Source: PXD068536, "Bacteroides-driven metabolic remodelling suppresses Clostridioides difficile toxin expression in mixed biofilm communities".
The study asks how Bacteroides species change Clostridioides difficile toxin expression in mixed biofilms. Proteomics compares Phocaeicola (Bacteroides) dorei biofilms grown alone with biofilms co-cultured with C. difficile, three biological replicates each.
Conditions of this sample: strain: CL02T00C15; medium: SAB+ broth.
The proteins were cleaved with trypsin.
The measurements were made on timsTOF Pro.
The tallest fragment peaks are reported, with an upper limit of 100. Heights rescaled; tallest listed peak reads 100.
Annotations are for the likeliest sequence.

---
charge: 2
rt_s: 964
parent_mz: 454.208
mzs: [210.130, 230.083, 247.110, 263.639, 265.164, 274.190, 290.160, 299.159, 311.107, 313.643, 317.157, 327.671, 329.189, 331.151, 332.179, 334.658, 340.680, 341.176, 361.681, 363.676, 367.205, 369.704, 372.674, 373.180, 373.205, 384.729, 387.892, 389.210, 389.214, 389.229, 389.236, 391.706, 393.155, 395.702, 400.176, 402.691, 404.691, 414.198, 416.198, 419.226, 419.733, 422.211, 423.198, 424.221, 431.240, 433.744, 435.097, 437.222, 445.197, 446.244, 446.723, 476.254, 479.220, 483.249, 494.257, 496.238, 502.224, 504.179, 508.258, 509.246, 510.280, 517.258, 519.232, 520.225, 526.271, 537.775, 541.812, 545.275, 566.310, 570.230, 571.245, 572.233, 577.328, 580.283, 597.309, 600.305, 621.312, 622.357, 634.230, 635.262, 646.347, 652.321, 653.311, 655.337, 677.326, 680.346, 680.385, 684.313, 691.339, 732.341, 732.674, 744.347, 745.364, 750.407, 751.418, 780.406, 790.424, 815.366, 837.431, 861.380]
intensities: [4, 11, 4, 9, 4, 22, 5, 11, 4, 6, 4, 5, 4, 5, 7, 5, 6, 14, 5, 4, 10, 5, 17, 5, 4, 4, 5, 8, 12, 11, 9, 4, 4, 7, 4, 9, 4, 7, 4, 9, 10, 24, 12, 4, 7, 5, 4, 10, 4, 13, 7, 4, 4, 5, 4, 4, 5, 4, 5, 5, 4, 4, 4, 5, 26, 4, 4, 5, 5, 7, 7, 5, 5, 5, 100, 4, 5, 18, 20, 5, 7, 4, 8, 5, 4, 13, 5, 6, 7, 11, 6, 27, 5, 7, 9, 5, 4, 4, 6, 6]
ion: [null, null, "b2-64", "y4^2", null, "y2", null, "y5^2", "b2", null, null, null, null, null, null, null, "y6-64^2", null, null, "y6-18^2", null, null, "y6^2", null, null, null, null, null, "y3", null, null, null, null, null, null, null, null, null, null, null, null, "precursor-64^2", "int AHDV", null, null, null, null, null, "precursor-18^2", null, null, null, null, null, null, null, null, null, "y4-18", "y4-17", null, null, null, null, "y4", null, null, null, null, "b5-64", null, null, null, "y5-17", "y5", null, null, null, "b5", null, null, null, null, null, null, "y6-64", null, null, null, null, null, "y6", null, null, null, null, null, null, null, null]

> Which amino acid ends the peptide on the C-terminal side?
R (arginine).

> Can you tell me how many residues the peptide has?
7 residues long.

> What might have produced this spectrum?
1) YM(+15.99)AHDVR, probability 99%